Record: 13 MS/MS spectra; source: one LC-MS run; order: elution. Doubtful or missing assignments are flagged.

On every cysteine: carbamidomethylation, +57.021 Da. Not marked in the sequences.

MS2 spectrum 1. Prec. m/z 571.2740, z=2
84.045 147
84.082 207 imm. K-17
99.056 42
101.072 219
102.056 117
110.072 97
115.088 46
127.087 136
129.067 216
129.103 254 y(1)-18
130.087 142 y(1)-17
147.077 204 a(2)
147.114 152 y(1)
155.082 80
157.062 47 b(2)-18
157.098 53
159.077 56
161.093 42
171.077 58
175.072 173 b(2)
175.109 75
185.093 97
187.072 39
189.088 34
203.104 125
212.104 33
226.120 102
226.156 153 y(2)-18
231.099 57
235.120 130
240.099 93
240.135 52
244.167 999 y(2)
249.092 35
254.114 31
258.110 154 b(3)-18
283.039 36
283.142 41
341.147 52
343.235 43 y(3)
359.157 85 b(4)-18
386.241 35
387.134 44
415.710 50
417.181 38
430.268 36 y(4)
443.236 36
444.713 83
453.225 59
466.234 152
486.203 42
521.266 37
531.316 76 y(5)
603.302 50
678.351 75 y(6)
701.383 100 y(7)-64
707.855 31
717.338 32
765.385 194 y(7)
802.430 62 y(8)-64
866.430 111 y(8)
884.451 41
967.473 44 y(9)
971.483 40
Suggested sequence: SSTTSM[Oxidation]TSVPK (probable)
Formula: C45H80N12O20S | Calculated mass: 1140.5333 Da | Cleavages seen: 9 of 10

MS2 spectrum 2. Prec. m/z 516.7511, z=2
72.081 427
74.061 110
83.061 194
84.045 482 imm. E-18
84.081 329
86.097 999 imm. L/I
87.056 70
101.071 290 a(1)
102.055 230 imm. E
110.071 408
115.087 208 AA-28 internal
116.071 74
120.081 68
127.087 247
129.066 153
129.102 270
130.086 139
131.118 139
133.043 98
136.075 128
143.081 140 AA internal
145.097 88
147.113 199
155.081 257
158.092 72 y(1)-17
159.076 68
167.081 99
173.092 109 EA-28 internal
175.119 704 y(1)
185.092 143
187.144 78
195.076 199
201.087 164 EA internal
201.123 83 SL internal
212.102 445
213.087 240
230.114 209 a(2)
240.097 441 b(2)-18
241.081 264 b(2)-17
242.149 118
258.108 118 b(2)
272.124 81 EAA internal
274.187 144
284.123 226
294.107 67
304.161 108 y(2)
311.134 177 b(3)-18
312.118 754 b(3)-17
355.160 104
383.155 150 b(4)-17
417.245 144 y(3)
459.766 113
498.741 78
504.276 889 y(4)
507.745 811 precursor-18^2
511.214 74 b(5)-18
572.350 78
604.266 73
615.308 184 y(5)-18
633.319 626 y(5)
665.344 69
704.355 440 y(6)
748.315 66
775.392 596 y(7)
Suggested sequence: QEAAESLER (confident)
Formula: C41H69N13O18 | Calculated mass: 1031.4884 Da | Cleavages seen: 7 of 8

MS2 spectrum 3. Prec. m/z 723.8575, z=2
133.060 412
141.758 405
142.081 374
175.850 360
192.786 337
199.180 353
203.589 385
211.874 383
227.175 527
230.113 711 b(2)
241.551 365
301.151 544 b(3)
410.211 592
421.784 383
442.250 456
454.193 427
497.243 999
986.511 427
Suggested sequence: TQASDPLSDQLGSK (possible)

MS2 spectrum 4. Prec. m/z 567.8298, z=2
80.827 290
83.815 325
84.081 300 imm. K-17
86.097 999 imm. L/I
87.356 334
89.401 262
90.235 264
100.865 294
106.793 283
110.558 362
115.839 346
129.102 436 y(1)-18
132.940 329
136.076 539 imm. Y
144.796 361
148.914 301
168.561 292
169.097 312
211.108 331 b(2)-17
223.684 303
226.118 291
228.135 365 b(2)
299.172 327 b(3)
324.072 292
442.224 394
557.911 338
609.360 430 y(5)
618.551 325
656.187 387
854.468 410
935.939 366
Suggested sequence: VQAQVYVLSK (probable)
Formula: C52H87N13O15 | Calculated mass: 1133.6445 Da | Cleavages seen: 3 of 9

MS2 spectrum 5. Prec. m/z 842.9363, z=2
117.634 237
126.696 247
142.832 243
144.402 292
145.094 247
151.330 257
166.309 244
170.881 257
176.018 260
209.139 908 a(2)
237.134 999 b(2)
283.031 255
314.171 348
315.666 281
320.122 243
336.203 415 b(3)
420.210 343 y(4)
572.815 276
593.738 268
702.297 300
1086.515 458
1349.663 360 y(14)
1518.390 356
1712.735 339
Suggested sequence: HVVGFLGGSPSQVSEGK (possible)

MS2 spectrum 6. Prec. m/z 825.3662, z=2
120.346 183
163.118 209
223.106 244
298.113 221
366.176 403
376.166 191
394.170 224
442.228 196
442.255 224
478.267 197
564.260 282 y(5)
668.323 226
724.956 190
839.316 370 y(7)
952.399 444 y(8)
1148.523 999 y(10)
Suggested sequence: GGNCLPVICDSTNDK (probable)
Formula: C65H108N20O26S2 | Calculated mass: 1648.7185 Da | Cleavages seen: 4 of 14

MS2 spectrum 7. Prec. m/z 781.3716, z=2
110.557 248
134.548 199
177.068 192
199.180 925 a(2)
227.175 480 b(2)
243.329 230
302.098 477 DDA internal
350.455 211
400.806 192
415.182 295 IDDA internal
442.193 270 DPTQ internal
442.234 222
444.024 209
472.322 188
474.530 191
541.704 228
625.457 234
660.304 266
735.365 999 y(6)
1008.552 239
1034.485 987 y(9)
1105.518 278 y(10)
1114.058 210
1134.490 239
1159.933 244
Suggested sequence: IIDDAPSDPTQDFK (probable)
Formula: C68H104N16O26 | Calculated mass: 1560.7308 Da | Cleavages seen: 4 of 13

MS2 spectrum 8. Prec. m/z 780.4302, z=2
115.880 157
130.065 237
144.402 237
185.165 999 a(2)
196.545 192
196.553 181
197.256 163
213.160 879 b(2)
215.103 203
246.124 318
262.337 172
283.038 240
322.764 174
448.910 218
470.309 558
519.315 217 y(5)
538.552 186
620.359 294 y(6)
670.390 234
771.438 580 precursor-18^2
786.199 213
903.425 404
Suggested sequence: IVIEDEQLTLGTTK (possible)

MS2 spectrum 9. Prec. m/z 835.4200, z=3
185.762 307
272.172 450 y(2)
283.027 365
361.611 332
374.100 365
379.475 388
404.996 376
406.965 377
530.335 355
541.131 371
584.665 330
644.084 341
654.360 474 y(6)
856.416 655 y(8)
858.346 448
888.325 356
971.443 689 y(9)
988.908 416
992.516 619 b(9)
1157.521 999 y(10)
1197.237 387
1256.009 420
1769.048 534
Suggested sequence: ILHESGQVQIELWDSDDAPVPR (probable)
Formula: C110H170N30O37 | Calculated mass: 2503.2343 Da | Cleavages seen: 6 of 21

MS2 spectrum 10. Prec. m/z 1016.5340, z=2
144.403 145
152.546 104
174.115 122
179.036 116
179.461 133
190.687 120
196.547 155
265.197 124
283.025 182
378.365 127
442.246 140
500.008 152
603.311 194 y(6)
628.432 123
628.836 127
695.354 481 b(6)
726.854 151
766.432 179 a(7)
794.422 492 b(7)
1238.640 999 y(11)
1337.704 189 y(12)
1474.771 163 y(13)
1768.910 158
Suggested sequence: LAEMLHVPVYLYGEAAQK (possible)

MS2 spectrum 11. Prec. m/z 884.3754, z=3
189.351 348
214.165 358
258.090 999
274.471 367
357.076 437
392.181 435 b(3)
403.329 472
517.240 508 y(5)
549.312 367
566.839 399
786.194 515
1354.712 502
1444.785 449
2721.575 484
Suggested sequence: IYDYYQTSDQAETEYTYPCVAA (possible)

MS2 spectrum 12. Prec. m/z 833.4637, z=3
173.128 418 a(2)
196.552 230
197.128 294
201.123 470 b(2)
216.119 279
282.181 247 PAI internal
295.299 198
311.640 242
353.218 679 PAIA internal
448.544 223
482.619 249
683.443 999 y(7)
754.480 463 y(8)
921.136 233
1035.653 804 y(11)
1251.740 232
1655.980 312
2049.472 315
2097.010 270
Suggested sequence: SLIDSQYDLVLTDPAIAPGVVLAK (possible)

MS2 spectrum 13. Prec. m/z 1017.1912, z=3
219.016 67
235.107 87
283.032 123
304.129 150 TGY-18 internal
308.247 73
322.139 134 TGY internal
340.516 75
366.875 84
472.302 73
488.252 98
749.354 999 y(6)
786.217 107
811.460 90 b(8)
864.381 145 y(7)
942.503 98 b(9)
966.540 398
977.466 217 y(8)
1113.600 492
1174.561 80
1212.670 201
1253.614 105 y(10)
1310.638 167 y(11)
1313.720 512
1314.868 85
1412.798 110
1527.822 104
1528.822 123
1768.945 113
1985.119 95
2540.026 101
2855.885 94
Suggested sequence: LLSPESALMLLEAQAATGYIIDPAYNER (probable)
Formula: C136H217N33O44S | Calculated mass: 3048.5478 Da | Cleavages seen: 7 of 27

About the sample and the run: The sample was sourced from Sparus aurata. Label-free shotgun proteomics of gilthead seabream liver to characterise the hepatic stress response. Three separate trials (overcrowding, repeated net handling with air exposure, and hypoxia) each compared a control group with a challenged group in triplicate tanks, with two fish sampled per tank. The sample: material: liver; trial: hypoxia; time: 48 h. The enzyme used for digestion was trypsin. Tandem mass spectra were obtained on Q Exactive.